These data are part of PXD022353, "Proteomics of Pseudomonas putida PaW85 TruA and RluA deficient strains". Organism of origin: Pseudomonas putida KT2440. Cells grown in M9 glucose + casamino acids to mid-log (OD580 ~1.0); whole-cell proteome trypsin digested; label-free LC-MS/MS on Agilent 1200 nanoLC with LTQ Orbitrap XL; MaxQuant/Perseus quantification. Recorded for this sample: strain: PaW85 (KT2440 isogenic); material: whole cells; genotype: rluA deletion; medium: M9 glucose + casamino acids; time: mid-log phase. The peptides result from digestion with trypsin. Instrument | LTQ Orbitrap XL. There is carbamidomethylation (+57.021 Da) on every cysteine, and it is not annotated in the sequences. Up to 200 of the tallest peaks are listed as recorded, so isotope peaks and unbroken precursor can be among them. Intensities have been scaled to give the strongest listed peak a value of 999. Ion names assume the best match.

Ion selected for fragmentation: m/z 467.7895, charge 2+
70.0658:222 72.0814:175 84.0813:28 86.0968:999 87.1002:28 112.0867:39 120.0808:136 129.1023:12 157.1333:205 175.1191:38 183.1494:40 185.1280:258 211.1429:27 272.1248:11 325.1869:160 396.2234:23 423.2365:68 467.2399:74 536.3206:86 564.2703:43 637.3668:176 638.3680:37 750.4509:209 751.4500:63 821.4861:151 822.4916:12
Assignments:
ion	m/z
y1	175.1191
y3	423.2365
y4	536.3206
y5	637.3668
y6	750.4509
y7	821.4861
b2	185.1280
a2	157.1333
immonium L/I	86.0968
immonium R-NH3	112.0867
immonium F	120.0808
immonium L/I isotope	87.1002
y5 isotope	638.3680
y6 isotope	751.4500
y7 isotope	822.4916
Possible sequences:
- IALTLFTR (confidence 99%)
Modified residues: none; Precursor mass error: -0.3 ppm; Matched intensity: 75%; Bond coverage: 6 of 7; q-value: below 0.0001; Protein's organism: Pseudomonas putida; Precursor neutral mass: 933.564 Da; Order not fixed by the main ion series: F6-T7